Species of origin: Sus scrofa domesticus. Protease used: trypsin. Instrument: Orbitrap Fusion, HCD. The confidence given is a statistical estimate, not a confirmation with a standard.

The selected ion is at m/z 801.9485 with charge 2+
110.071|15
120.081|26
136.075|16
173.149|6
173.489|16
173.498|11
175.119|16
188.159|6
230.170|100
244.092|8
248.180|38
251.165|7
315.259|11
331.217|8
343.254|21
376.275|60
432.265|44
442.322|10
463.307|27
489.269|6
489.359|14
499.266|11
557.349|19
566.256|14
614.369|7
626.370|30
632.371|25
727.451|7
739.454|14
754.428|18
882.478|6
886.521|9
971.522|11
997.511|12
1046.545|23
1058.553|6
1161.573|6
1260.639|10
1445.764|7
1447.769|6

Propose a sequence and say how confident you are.
[+229.1629]-LVN[+0.9840]GLEDSIGLSR - 0.99

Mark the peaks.
230.170 whole tag
632.371 y6
1046.545 y10
343.254 b1
557.349 b3
175.119 y1
315.259 a1
971.522 b7
1260.639 y12
442.322 b2
727.451 b5
614.369 b4
1058.553 b8
1161.573 y11

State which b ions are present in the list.
b1, b2, b3, b4, b5, b7 and b8.

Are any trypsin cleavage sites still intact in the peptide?
None present.

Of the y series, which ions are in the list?
y1, y6, y10, y11 and y12.